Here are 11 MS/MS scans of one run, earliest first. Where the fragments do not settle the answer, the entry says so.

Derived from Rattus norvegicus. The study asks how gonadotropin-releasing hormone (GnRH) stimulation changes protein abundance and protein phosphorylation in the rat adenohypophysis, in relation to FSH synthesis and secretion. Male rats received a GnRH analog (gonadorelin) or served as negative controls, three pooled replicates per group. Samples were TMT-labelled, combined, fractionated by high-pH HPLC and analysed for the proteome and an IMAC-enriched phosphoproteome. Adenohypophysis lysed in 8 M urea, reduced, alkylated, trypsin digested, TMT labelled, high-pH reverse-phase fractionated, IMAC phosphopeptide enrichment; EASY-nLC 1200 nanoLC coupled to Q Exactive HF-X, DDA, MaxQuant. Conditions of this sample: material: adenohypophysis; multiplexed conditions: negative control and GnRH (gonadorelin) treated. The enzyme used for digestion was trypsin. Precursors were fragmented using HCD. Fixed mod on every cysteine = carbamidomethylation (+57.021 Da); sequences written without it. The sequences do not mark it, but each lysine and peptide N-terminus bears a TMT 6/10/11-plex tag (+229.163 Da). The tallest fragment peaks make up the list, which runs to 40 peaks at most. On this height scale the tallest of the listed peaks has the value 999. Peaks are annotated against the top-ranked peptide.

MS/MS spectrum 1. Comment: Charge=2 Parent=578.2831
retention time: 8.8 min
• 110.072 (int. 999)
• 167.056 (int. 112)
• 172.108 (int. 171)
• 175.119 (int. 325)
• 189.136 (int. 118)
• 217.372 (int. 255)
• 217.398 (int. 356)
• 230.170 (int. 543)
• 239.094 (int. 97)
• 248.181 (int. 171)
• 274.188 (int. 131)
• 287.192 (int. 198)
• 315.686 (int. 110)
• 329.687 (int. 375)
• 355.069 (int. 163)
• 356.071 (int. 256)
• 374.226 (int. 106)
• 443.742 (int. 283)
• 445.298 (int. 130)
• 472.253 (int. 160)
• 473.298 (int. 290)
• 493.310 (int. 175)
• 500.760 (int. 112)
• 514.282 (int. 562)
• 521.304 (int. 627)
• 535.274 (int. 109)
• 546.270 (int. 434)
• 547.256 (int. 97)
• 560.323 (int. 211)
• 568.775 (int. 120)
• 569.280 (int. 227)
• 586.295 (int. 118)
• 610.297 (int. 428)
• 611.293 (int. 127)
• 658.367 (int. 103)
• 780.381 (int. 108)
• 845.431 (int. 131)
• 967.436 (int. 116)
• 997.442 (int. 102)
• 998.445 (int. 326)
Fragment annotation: no assignments
Call: unidentified
Neutral mass: 1154.552 Da

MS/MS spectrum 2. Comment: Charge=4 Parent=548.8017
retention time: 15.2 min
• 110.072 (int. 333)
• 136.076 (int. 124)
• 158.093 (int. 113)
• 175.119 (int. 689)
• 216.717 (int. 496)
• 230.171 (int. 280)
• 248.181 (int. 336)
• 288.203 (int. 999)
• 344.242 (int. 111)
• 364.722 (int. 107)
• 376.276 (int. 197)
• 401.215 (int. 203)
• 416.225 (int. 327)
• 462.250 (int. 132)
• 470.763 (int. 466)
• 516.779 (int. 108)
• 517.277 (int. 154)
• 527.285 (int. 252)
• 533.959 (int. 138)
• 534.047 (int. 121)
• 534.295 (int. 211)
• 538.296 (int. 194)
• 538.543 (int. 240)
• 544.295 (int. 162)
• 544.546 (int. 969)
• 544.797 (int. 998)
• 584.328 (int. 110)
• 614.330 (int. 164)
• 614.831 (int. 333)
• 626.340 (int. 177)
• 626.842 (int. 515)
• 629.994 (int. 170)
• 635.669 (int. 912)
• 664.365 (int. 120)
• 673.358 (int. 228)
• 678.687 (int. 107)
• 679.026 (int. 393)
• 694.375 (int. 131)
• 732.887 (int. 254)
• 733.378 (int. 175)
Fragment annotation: 136.076 [immonium Y], 158.093 [y1-NH3], 175.119 [y1], 230.171 [tag ion], 288.203 [y2], 364.722 [b4 2+], 462.250 [b6-NH3 2+], 470.763 [b6 2+], 544.295 [precursor-H2O 4+], 544.546 [precursor-NH3 4+], 544.797 [precursor-NH3 4+ M+1], 626.842 [y8 2+], 635.669 [b12 3+], 673.358 [b13 3+], 732.887 [y10 2+]
Call: RGERPDYKGEEELR [50%]
Neutral mass: 2191.178 Da

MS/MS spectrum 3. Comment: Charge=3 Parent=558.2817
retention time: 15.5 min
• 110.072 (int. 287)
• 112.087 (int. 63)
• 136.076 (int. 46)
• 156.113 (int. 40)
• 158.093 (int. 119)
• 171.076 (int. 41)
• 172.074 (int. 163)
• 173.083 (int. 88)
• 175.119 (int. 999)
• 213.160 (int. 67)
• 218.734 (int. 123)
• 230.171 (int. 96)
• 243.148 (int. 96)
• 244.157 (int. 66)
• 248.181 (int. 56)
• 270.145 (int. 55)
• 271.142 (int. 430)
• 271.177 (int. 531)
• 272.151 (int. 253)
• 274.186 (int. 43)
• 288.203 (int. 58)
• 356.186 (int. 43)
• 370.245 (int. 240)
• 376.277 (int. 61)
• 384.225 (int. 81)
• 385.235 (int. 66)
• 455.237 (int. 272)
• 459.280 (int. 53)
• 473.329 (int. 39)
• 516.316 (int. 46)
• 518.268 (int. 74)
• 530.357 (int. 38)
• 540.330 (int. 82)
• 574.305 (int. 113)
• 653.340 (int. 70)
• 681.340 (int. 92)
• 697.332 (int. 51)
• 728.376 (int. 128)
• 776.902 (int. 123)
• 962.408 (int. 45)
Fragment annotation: no assignments
Call: not identified
Neutral mass: 1671.823 Da

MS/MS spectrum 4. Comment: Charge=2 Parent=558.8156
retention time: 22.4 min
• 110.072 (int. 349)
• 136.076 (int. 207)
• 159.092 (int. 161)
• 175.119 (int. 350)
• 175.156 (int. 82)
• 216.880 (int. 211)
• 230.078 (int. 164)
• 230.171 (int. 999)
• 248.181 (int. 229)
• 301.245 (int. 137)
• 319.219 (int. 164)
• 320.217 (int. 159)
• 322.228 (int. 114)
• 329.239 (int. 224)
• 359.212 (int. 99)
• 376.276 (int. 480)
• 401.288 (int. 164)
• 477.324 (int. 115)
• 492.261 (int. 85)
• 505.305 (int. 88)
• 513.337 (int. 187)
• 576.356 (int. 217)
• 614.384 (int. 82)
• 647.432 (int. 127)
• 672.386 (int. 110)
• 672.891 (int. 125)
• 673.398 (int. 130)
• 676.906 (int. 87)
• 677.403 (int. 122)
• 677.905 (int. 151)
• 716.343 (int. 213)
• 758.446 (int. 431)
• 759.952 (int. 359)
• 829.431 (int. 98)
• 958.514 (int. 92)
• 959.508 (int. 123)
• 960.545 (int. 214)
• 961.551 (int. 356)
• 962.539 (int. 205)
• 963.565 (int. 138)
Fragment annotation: no assignments
Call: no peptide assigned
Neutral mass: 1115.617 Da

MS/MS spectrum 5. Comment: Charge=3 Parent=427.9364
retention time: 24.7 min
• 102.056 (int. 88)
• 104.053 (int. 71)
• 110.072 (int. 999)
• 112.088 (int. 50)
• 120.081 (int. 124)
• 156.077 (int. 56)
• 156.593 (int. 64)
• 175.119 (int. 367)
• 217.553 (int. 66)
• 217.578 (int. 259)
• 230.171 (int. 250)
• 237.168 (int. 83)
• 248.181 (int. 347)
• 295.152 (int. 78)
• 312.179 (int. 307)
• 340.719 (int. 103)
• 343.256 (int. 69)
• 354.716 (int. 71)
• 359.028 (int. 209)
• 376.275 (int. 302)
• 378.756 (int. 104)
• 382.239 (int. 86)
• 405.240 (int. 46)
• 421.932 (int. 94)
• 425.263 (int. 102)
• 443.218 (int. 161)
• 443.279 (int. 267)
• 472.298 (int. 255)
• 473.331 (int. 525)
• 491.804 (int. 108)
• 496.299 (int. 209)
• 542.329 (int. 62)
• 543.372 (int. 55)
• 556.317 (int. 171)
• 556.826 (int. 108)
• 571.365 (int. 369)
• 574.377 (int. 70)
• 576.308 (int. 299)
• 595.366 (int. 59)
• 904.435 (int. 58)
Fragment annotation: no assignments
Call: not identified
Neutral mass: 1280.787 Da

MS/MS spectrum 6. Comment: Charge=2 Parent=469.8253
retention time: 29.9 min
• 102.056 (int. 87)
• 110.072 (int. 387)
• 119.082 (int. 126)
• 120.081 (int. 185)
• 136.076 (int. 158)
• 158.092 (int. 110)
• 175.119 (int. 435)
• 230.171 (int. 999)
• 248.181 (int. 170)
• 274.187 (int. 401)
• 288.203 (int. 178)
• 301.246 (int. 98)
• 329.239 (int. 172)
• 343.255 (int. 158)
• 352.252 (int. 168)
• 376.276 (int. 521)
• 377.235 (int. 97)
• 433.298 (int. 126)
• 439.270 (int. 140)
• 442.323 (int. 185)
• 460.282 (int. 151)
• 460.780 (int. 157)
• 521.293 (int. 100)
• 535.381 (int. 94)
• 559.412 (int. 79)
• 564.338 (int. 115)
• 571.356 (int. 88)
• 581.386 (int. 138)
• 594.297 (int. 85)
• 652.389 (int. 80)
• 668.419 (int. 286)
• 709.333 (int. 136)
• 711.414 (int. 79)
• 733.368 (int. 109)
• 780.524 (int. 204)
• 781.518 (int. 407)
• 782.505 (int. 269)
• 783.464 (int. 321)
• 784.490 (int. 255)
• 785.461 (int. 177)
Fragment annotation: no assignments
Call: unassigned
Neutral mass: 937.636 Da

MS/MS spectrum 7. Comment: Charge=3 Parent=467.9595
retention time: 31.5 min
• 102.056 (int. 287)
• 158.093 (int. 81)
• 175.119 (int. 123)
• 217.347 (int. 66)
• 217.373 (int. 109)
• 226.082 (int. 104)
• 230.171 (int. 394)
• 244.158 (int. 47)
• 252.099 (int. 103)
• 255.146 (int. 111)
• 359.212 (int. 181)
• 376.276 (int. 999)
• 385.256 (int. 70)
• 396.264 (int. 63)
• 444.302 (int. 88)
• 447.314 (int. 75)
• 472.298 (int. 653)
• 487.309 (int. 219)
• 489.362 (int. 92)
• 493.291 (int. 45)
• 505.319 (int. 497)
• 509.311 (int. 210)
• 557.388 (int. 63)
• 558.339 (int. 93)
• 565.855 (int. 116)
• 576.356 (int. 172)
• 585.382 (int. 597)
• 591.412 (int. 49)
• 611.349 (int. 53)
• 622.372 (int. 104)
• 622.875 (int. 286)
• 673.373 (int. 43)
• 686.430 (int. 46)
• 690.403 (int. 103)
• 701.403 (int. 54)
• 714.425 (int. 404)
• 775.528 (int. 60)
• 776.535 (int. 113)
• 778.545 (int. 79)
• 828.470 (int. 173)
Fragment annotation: 102.056 [immonium E], 158.093 [y1-NH3], 175.119 [y1], 230.171 [tag ion], 255.146 [y2-NH3], 385.256 [y3], 396.264 [b3 2+], 509.311 [b5 2+], 565.855 [b6 2+], 611.349 [y5]
Call: FGKPELPR [65%]
Neutral mass: 1400.857 Da

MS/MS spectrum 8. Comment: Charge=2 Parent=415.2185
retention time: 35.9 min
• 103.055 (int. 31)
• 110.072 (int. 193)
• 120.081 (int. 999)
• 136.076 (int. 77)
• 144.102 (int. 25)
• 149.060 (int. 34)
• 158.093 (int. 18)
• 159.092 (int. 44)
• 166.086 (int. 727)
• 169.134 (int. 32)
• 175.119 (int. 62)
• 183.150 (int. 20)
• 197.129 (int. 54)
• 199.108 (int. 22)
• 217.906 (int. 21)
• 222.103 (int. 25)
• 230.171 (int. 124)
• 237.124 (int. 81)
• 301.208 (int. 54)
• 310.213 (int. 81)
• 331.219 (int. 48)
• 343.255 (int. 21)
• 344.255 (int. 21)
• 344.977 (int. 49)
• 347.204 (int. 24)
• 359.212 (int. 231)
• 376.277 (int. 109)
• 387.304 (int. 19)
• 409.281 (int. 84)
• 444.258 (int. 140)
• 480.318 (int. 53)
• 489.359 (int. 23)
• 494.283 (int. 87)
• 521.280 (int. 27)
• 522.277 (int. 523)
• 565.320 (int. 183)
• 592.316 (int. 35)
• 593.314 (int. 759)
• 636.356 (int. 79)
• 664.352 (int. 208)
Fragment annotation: no assignments
Call: no reliable match
Neutral mass: 828.422 Da

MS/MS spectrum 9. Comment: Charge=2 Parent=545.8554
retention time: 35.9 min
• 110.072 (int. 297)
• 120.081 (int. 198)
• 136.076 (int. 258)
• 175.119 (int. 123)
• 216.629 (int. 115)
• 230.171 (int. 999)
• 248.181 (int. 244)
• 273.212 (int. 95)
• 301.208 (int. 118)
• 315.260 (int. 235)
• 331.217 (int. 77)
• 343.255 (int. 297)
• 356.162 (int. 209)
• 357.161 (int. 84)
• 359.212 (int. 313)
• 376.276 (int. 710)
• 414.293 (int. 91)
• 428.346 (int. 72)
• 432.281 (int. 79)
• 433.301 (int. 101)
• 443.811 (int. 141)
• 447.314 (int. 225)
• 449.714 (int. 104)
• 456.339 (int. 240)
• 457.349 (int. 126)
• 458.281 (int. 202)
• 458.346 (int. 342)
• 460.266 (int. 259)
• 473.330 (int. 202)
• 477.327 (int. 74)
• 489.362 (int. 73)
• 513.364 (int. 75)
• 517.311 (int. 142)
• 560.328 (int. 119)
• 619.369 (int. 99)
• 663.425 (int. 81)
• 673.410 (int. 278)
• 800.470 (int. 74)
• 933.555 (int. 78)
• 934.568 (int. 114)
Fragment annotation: no assignments
Call: no peptide assigned
Neutral mass: 1089.696 Da

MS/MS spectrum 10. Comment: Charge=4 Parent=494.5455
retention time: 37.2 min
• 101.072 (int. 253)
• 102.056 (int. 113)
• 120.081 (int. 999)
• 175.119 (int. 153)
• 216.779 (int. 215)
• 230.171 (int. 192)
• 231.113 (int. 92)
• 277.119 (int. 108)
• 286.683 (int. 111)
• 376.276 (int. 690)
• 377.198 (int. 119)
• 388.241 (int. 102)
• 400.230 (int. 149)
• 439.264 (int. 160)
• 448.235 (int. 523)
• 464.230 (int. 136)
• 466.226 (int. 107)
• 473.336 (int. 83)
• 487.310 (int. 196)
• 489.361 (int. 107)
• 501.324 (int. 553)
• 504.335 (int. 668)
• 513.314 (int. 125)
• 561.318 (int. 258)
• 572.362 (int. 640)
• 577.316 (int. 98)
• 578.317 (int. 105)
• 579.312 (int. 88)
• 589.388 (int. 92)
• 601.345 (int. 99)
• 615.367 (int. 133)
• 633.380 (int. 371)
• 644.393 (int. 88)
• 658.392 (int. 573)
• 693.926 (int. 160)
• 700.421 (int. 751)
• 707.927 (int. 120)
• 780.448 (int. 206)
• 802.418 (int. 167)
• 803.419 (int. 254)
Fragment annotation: 102.056 [immonium E], 175.119 [y1], 230.171 [tag ion], 377.198 [y3], 439.264 [b7 3+], 448.235 [y4], 561.318 [y5], 658.392 [b7 2+], 707.927 [b8 2+]
Call: KREELSNVLAAMR [70%]
Neutral mass: 1974.153 Da
Probably mixed in: ASLAQFEQK/3 at m/z 493.96, with 376.276 [y1], 388.241 [b2], 501.324 [b3], 504.335 [y2], 572.362 [b4], 633.380 [y3], 700.421 [b5], 780.448 [y4]

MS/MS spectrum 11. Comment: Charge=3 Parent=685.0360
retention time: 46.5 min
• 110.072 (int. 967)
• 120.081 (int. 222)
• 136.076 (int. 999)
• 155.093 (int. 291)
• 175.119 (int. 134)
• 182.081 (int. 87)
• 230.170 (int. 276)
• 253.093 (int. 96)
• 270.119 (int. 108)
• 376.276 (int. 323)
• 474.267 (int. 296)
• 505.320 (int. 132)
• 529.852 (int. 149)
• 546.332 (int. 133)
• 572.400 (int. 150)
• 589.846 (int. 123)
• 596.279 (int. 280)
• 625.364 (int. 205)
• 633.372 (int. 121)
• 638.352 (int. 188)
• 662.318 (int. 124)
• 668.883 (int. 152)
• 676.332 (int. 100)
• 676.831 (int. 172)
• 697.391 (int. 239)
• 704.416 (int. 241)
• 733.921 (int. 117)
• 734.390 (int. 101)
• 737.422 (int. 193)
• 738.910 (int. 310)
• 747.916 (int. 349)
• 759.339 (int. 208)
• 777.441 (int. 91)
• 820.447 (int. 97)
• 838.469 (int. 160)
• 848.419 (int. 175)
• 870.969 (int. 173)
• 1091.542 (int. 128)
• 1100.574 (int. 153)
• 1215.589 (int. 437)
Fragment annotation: no assignments
Call: unknown
Neutral mass: 2052.086 Da